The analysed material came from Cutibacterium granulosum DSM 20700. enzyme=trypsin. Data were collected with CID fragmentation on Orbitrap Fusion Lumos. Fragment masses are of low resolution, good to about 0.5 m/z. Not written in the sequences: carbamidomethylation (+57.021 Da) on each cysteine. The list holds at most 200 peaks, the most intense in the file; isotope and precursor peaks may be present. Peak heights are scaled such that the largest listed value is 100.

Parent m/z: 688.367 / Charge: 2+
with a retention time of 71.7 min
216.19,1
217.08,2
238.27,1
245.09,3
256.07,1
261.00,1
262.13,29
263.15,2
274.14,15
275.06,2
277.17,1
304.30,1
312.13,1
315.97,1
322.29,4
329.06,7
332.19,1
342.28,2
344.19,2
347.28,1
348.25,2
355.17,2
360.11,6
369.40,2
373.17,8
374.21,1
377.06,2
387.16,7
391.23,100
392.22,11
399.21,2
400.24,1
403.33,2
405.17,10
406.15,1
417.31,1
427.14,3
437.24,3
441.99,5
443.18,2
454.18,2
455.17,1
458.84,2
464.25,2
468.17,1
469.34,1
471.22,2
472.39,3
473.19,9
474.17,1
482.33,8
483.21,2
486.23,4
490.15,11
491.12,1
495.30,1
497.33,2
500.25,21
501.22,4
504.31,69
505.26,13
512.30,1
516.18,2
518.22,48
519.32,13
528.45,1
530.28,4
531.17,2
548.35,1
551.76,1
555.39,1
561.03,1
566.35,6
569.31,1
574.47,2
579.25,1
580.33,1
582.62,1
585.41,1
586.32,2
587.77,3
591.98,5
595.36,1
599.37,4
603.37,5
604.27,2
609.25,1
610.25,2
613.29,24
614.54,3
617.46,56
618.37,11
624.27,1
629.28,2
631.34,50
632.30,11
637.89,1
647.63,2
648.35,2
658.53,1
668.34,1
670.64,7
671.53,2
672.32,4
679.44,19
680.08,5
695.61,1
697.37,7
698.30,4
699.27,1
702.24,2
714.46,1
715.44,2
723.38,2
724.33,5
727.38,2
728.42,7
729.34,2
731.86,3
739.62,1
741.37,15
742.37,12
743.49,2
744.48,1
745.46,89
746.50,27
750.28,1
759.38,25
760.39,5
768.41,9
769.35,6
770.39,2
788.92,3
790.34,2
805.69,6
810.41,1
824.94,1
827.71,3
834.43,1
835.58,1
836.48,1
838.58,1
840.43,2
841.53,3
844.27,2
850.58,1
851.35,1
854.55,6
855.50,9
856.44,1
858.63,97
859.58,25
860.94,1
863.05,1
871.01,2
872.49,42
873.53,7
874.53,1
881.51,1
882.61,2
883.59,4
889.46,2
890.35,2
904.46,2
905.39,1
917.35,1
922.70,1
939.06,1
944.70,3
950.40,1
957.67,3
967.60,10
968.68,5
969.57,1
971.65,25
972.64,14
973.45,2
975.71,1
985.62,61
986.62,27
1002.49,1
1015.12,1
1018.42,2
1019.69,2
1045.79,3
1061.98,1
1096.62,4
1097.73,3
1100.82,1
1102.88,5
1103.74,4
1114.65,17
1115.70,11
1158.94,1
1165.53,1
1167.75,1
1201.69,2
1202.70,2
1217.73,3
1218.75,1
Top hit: TGDMLLQILESR, probability 0.99
PTMs: none | Chemical formula: C58H102N16O20S | Theoretical neutral mass: 1374.7177 Da | Cleavages seen: 10 of 11 | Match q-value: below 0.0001 | Species: Cutibacterium granulosum | Residues whose order the peaks leave open: T1-G2
Fragment ions: y2 (262.13), y3 (391.23), y4 (504.31), y5 (617.46), y6 (745.46), y7 (858.63), y8 (971.65), y10 (1217.73), b3 (274.14), b4 (405.17), b5 (518.22), b6 (631.34), b7 (759.38), b8 (872.49), b9 (985.62), b10 (1114.65), b11 (1201.69), y5-H2O (599.37), y6-NH3 (728.42), y7-NH3 (841.53), b4-H2O (387.16), b5-H2O (500.25), b6-H2O (613.29), b7-H2O (741.37), b8-H2O (854.55), b8-NH3 (855.50), b9-H2O (967.60), b10-H2O (1096.62), a6 (603.37), prec-H2O 2+ (679.44), y3 isotope (392.22), b4 isotope (406.15), b5-H2O isotope (501.22), y4 isotope (505.26), b5 isotope (519.32), y5 isotope (618.37), b6 isotope (632.30), y6-NH3 isotope (729.34), y6 isotope (746.50), b7 isotope (760.39), b8-NH3 isotope (856.44), y7 isotope (859.58), b8 isotope (873.53), y8 isotope (972.64), b9 isotope (986.62), b10 isotope (1115.70), b11 isotope (1202.70), y10 isotope (1218.75)